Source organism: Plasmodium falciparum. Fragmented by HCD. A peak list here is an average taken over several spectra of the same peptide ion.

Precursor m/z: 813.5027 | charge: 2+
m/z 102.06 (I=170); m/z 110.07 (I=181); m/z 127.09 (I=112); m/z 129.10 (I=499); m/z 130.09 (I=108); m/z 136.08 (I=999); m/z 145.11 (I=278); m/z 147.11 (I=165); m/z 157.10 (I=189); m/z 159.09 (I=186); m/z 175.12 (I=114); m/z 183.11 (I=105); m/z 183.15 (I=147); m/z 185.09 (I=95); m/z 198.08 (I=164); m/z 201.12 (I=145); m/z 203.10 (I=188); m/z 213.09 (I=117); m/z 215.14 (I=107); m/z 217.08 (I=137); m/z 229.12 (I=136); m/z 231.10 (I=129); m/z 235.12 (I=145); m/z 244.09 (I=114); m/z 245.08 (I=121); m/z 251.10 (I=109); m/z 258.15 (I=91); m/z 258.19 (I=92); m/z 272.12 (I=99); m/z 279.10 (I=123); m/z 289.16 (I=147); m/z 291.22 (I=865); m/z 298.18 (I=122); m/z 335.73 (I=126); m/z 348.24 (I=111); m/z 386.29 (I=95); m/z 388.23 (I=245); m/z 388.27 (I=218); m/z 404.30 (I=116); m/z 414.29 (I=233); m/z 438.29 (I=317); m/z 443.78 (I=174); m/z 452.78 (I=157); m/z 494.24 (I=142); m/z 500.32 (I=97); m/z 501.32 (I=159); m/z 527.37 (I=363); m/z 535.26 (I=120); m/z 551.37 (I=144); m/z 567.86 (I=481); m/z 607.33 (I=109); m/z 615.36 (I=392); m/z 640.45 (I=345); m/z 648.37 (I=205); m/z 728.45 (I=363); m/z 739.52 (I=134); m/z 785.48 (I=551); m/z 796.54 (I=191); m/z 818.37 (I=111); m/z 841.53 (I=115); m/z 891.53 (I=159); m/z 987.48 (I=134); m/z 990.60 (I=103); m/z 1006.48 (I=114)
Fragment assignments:
291.22 → y1
438.29 → y2
551.37 → y3
785.48 → y5
289.16 → b2
388.23 → b3
501.32 → b4
615.36 → b5
728.45 → b6
841.53 → b7
110.07 → immonium H
145.11 → intact tag
Rank 1: (itraq4)-GSVLNLIPHLFK(itraq4) (confidence 0.99)
Share of listed intensity explained: 29% | Cleavages seen: 9 of 11 | Order not fixed by the main ion series: G1-S2, P8-H9